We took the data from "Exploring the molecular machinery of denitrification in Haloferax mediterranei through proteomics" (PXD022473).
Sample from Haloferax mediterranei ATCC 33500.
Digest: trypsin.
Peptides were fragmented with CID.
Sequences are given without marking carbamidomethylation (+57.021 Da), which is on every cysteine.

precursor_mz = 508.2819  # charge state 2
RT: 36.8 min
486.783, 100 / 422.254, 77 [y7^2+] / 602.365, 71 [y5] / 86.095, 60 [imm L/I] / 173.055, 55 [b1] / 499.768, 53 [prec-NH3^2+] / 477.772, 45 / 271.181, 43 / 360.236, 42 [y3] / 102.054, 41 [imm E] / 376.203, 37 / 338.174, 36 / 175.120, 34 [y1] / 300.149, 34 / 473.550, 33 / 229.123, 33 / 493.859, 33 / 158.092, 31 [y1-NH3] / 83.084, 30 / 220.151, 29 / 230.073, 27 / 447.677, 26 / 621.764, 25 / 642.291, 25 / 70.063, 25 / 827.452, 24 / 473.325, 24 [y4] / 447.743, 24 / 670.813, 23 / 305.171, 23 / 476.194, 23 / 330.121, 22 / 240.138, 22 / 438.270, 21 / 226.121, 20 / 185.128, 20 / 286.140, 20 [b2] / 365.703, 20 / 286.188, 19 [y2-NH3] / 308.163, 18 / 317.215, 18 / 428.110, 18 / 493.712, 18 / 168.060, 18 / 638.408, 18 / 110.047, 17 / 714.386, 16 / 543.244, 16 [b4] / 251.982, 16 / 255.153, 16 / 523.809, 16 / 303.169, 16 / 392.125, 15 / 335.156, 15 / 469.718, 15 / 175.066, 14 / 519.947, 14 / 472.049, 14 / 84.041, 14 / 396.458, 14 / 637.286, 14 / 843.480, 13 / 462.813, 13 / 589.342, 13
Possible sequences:
  (+43.01)-ELQEIGKR (highly likely, 90%)
Mods: carbamylation on the N-terminus
Calculated monoisotopic mass: 1014.5458 Da
Error: +3.4 ppm
Share of listed intensity explained: 31%
Cleavages seen: 6 of 7
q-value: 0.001
Species: Haloferax mediterranei
Measured neutral mass: 1014.549 Da